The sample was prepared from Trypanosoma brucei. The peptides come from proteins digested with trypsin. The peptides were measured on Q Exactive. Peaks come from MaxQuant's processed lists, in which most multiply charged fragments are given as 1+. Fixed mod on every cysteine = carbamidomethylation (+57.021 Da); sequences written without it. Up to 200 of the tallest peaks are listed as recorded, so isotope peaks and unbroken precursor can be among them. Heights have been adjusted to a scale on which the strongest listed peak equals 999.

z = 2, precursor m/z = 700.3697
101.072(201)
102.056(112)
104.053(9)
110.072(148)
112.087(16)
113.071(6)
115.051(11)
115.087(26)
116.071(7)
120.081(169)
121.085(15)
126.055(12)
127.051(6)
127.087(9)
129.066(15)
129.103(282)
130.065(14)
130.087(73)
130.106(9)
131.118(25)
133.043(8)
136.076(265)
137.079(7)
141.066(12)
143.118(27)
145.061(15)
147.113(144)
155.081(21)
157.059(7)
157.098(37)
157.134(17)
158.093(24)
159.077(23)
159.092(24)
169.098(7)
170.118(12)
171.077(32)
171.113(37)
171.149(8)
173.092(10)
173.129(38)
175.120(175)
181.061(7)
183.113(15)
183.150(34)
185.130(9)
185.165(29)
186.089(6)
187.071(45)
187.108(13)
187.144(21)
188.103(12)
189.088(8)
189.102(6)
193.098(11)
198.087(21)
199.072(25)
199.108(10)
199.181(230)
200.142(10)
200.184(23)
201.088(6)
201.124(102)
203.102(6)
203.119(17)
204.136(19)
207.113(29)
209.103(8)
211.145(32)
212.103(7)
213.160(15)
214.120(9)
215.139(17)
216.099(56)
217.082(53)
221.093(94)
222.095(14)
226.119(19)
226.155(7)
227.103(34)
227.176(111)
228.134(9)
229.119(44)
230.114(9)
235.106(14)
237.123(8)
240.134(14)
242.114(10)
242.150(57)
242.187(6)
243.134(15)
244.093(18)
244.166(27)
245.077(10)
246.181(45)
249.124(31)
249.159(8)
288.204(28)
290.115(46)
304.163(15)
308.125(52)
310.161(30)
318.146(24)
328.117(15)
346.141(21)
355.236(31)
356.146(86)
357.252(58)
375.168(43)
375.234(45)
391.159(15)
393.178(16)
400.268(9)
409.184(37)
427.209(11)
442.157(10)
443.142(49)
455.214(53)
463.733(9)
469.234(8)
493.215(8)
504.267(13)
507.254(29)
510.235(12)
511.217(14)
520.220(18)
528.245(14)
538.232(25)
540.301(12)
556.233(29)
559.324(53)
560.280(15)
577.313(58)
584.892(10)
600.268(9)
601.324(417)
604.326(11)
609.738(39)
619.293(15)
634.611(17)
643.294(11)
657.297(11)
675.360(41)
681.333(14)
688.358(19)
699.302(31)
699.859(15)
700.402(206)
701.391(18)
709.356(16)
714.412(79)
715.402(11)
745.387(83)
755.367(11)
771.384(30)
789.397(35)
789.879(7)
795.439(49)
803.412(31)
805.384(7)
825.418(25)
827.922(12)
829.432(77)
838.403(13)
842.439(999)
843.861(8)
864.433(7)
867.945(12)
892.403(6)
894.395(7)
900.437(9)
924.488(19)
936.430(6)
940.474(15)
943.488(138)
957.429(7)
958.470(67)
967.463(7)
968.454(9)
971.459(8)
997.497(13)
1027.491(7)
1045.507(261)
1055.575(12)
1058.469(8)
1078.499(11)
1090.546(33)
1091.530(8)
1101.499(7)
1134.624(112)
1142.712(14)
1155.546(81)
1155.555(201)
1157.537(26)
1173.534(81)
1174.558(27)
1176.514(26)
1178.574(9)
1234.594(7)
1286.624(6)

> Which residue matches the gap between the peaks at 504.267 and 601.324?
The interval measures 97.057 and matches proline (P), residue mass 97.053.

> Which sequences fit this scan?
ILQSEDLPEEVK [99%]

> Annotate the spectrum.
immonium Q = 101.072, immonium E = 102.056, y1-H2O = 129.103, y1-NH3 = 130.087, y1-H2O isotope = 130.106, y1 = 147.113, a2 = 199.181, a2 isotope = 200.184, b2 = 227.176, y2 = 246.181, b3 = 355.236, int(PEE) = 356.146, int(EDLP) = 455.214, y4 = 504.267, y5 = 601.324, y6 = 714.412, y7 = 829.432, y8-H2O = 940.474, y8 = 958.470, y9-H2O = 1027.491, y9 = 1045.507, y10-H2O = 1155.555